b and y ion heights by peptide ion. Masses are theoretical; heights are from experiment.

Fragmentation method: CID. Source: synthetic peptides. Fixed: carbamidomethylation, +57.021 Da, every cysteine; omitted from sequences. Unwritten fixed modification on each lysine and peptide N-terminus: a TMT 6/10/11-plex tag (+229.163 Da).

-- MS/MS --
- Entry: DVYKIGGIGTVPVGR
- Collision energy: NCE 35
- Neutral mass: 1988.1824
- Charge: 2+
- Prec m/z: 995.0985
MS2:
345.197 / 4 <b(1)> | 428.262 / 12 <y(4)> | 444.266 / 3 <b(2)> | 527.330 / 2 <y(5)> | 596.361 / 2 <b(7)++>
607.329 / 3 <b(3)> | 628.378 / 4 <y(6)> | 652.903 / 3 <b(8)++> | 681.413 / 3 <b(9)++> | 685.399 / 12 <y(7)>
691.938 / 3 <y(12)++> | 731.937 / 25 <b(10)++> | 773.469 / 9 <y(13)++> | 781.471 / 10 <b(11)++> | 798.483 / 3 <y(8)>
823.004 / 100 <y(14)++> | 829.998 / 3 <b(12)++> | 855.505 / 7 <y(9)> | 879.532 / 4 <b(13)++> | 908.043 / 9 <b(14)++>
912.526 / 30 <y(10)> | 964.587 / 31 <b(4)> | 1025.610 / 15 <y(11)> | 1077.671 / 11 <b(5)> | 1134.692 / 5 <b(6)>
1191.714 / 4 <b(7)> | 1304.798 / 8 <b(8)> | 1361.819 / 3 <b(9)> | 1382.868 / 5 <y(12)> | 1462.867 / 5 <b(10)>
1545.931 / 5 <y(13)> | 1561.935 / 10 <b(11)> | 1645.000 / 4 <y(14)> | 1758.057 / 1 <b(13)> | 1815.078 / 7 <b(14)>

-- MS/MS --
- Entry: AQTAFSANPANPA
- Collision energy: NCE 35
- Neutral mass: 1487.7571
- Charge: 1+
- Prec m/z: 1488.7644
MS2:
429.266 / 2 <b(2)> | 530.314 / 4 <b(3)> | 583.283 / 2 <y(6)> | 601.351 / 9 <b(4)> | 748.419 / 19 <b(5)>
835.451 / 13 <b(6)> | 888.421 / 11 <y(9)> | 906.488 / 18 <b(7)> | 1020.531 / 82 <b(8)> | 1117.584 / 5 <b(9)>
1188.621 / 18 <b(10)> | 1302.664 / 100 <b(11)> | 1399.717 / 4 <b(12)>